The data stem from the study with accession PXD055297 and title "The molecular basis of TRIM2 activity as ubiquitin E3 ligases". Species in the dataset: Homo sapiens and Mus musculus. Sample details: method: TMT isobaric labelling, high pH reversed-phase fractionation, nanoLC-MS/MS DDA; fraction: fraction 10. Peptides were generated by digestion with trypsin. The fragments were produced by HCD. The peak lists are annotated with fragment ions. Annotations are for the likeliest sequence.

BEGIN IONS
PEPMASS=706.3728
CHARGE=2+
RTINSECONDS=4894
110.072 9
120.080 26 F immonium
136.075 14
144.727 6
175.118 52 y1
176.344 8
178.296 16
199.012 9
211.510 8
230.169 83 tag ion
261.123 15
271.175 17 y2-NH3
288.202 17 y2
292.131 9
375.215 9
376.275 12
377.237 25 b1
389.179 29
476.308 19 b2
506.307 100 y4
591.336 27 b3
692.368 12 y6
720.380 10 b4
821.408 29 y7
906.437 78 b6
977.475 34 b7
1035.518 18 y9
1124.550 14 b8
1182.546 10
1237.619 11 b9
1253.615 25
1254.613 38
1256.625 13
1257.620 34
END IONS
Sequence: [+229.1629]-FVDEADAFLR
Probability correct: 0.99
Runners-up: none found
Formula: C62[13C]4H99N14[15N]O19 | Error: -2.5 ppm | Cleavages seen: 8 of 9 | Precursor neutral mass: 1410.731 Da | Order taken from the database: A5-D6